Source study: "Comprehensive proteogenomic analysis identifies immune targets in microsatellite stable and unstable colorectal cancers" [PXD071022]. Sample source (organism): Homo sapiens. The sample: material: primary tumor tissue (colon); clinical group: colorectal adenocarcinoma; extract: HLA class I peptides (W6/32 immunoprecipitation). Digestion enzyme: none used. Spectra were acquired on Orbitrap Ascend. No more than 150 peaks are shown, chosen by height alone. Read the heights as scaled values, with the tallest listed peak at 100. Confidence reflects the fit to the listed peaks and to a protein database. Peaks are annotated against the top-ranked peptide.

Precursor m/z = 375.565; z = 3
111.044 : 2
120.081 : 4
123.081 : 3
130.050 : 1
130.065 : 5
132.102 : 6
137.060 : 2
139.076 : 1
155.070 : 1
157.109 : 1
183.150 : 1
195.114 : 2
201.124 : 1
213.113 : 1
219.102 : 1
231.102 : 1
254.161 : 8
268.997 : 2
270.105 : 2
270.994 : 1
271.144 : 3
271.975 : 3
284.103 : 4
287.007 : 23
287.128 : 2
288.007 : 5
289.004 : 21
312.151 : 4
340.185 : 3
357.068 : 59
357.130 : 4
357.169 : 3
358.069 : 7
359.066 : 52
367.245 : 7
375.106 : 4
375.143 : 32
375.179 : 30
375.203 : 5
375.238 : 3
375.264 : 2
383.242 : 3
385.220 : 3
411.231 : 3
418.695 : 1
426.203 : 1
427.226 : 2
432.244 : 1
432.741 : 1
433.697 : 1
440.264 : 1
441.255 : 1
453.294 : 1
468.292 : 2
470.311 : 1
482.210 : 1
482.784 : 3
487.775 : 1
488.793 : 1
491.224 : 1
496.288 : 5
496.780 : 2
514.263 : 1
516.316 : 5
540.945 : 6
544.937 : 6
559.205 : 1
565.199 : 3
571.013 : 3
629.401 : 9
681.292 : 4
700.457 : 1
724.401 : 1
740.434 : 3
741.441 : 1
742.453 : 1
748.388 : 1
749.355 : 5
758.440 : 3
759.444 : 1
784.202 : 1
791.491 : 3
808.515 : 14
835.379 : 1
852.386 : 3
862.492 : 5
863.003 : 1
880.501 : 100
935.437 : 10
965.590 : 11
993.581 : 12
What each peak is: 880.50: b7 | 993.58: b8 | 965.59: a8 | 629.40: y5 | 254.16: b2 | 367.25: b3 | 132.10: y1 | 496.29: b4 | 862.49: b7-H2O | 516.32: y4 | 740.43: y6-H2O | 385.22: int LRD | 383.24: b6²⁺ | 758.44: y6 | 340.19: int PLE | 468.29: a4 | 724.40: int PLELRD | 432.24: b7-NH3²⁺ | 514.26: int ELRD | 741.44: y6-H2O isotope | 759.44: y6 isotope
Possible identities: {"RPLELRDLL": "99%"}
Modified residues: none; Calculated monoisotopic mass: 1123.6713 Da; Share of listed intensity explained: 33%; Observed mass: 1123.673 Da; Stretches of unproven order: R1-P2